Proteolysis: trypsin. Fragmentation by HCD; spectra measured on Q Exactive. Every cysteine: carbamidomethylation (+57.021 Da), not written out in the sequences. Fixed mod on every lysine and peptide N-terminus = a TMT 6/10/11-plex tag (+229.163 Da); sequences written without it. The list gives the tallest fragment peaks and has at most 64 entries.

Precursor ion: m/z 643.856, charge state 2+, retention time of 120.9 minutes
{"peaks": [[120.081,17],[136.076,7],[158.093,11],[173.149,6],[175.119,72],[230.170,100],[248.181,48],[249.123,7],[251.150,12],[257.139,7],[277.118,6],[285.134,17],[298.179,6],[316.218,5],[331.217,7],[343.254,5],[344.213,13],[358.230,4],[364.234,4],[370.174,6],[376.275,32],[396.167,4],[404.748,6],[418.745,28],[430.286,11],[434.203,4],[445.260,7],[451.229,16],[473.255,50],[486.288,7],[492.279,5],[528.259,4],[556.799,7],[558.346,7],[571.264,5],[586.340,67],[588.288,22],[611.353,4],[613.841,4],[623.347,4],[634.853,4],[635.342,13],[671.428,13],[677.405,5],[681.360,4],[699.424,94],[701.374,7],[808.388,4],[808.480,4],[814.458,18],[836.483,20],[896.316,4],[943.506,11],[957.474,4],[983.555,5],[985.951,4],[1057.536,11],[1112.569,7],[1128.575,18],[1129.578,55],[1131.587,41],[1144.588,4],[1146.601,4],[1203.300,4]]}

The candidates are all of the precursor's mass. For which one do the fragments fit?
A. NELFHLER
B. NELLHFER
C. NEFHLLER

Which one? B, NELLHFER.

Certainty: secure, 99%
Marked peaks: 175.12 y1, 451.23 y3, 588.29 y4, 701.37 y5, 814.46 y6, 943.51 y7, 344.21 b1, 473.26 b2, 586.34 b3, 699.42 b4, 836.48 b5, 418.75 b5^2+, 983.56 b6, 492.28 b6^2+, 556.80 b7^2+, 158.09 y1-17, 434.20 y3-17, 571.26 y4-17, 316.22 a1, 445.26 a2, 558.35 a3, 671.43 a4, 634.85 precursor-18^2+, 635.34 precursor-17^2+, 249.12 int FE-28, 251.15 int LH, 257.14 int HF-28, 277.12 int FE, 285.13 int HF, 364.23 int LLH, 120.08 imm. F, 230.17 intact tag